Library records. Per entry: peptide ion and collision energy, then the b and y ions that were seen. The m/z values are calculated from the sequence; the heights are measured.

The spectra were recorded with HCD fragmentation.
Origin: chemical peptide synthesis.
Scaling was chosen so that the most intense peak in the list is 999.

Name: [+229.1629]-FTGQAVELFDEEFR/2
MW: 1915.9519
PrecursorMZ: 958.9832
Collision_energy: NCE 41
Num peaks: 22
175.1190 729 y(1)
322.1874 999 y(2)
377.2386 549 b(1)
451.2299 250 y(3)
478.2863 230 b(2)
535.3077 220 b(3)
580.2725 839 y(4)
663.3663 559 b(4)
695.2995 80 y(5)
734.4034 599 b(5)
833.4719 230 b(6)
842.3679 60 y(6)
955.4520 130 y(7)
962.5145 300 b(7)
1075.5985 50 b(8)
1084.4945 40 y(8)
1183.5630 40 y(9)
1254.6001 50 y(10)
1337.6938 30 b(10)
1439.6802 40 y(12)
1540.7278 40 y(13)
1742.8475 20 b(13)

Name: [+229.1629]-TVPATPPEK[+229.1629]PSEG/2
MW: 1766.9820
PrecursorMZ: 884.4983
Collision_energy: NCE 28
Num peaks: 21
331.2179 280 b(1)
389.1667 30 y(4)
430.2863 999 b(2)
535.2900 80 y(8)(2+)
585.8138 10 y(9)(2+)
598.3762 110 b(4)
669.8588 40 y(11)(2+)
690.4186 290 b(9)(2+)
699.4238 390 b(5)
719.3930 20 y(12)(2+)
738.9449 10 b(10)(2+)
746.4246 100 y(5)
782.4610 30 b(11)(2+)
846.9822 130 b(12)(2+)
972.5200 50 y(7)
1022.5720 40 b(8)
1069.5728 440 y(8)
1170.6204 50 y(9)
1241.6575 20 y(10)
1338.7102 310 y(11)
1437.7787 20 y(12)

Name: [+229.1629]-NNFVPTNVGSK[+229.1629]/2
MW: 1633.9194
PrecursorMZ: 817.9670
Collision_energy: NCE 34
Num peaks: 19
344.2131 170 b(1)
376.2757 120 y(1)
458.2561 200 b(2)
463.3078 80 y(2)
466.2741 10 y(7)(2+)
520.3292 250 y(3)
605.3245 609 b(3)
619.3976 90 y(4)
704.3929 749 b(4)
733.4406 80 y(5)
834.4882 40 y(6)
902.4933 40 b(6)
931.5410 999 y(7)
1016.5363 60 b(7)
1030.6094 110 y(8)
1115.6046 50 b(8)
1177.6779 40 y(9)
1259.6582 10 b(10)
1291.7208 40 y(10)

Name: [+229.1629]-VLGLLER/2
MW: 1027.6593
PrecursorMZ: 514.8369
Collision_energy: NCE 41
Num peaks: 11
175.1190 999 y(1)
304.1616 70 y(2)
329.2386 410 b(1)
417.2456 50 y(3)
442.3227 180 b(2)
499.3441 789 b(3)
530.3297 30 y(4)
587.3511 140 y(5)
612.4282 799 b(4)
700.4352 300 y(6)
725.5123 210 b(5)

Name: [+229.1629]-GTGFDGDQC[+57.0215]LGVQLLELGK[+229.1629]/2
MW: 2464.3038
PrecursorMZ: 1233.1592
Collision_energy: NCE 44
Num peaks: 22
287.1917 240 b(1)
376.2757 270 y(1)
388.2393 230 b(2)
433.2972 519 y(2)
445.2608 280 b(3)
546.3813 350 y(3)
592.3292 250 b(4)
675.4238 190 y(4)
707.3562 999 b(5)
764.3776 130 b(6)
788.5079 140 y(5)
879.4046 919 b(7)
901.5920 100 y(6)
1007.4631 300 b(8)
1029.6505 60 y(7)
1128.7190 10 y(8)
1167.4938 230 b(9)
1185.7405 40 y(9)
1280.5779 90 b(10)
1337.5994 230 b(11)
1436.6677 70 b(12)
1564.7263 40 b(13)

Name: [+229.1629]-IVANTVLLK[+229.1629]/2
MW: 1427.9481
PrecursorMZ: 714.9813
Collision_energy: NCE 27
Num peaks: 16
343.2543 999 b(1)
376.2757 659 y(1)
442.3227 699 b(2)
489.3598 340 y(2)
513.3598 430 b(3)
602.4438 490 y(3)
627.4027 130 b(4)
701.5123 250 y(4)
728.4504 340 b(5)
802.5599 190 y(5)
827.5188 320 b(6)
916.6029 310 y(6)
940.6029 350 b(7)
987.6400 480 y(7)
1053.6869 250 b(8)
1086.7084 699 y(8)

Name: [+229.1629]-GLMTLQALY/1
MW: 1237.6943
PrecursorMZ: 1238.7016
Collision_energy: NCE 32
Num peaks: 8
287.1917 60 b(1)
400.2757 220 b(2)
531.3162 290 b(3)
632.3639 619 b(4)
745.4479 519 b(5)
873.5065 999 b(6)
944.5436 859 b(7)
1057.6277 390 b(8)

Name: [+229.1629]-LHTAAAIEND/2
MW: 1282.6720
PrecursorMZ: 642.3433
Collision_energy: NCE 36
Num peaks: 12
134.0448 40 y(1)
248.0877 120 y(2)
343.2543 110 b(1)
362.2212 999 b(5)(2+)
397.7397 559 b(6)(2+)
480.3132 130 b(2)
581.3608 90 b(3)
652.3979 130 b(4)
723.4351 270 b(5)
794.4722 410 b(6)
907.5563 60 b(7)
1036.5989 40 b(8)

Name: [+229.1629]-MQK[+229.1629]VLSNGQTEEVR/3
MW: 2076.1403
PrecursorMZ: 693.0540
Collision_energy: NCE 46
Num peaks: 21
175.1190 999 y(1)
274.1874 869 y(2)
361.2107 410 b(1)
403.2299 200 y(3)
423.7672 480 b(3)(2+)
473.3014 330 b(4)(2+)
489.2693 390 b(2)
529.8434 280 b(5)(2+)
532.2725 90 y(4)
573.3595 120 b(6)(2+)
630.3809 190 b(7)(2+)
633.3203 120 y(5)
658.8917 190 b(8)(2+)
722.9210 90 b(9)(2+)
818.4003 170 y(7)
846.5272 70 b(3)
932.4432 80 y(8)
945.5956 40 b(4)
1019.4752 190 y(9)
1132.5593 150 y(10)
1231.6277 90 y(11)

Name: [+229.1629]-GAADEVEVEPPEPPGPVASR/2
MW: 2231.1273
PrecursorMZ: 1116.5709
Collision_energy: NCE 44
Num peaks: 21
175.1190 140 y(1)
262.1510 30 y(2)
287.1917 250 b(1)
333.1881 50 y(3)
358.2288 280 b(2)
429.2659 140 b(3)
529.3093 70 y(5)
544.2928 999 b(4)
586.3307 80 y(6)
666.3513 130 y(13)(2+)
673.3354 759 b(5)
683.3835 160 y(7)
772.4039 320 b(6)
780.4363 899 y(8)
901.4465 509 b(7)
902.4416 90 y(17)(2+)
1000.5148 90 b(8)
1006.5316 40 y(10)
1103.5844 320 y(11)
1129.5575 80 b(9)
1331.6954 20 y(13)

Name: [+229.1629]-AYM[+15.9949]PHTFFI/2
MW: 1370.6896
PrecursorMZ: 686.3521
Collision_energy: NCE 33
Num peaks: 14
279.1703 230 y(2)
301.2073 60 b(1)
423.2125 659 b(5)(2+)
426.2387 20 y(3)
464.2707 110 b(2)
473.7363 999 b(6)(2+)
527.2864 20 y(4)
547.2706 549 b(7)(2+)
611.3060 370 b(3)
620.8047 450 b(8)(2+)
664.3453 30 y(5)
761.3981 40 y(6)
845.4177 120 b(5)
946.4654 30 b(6)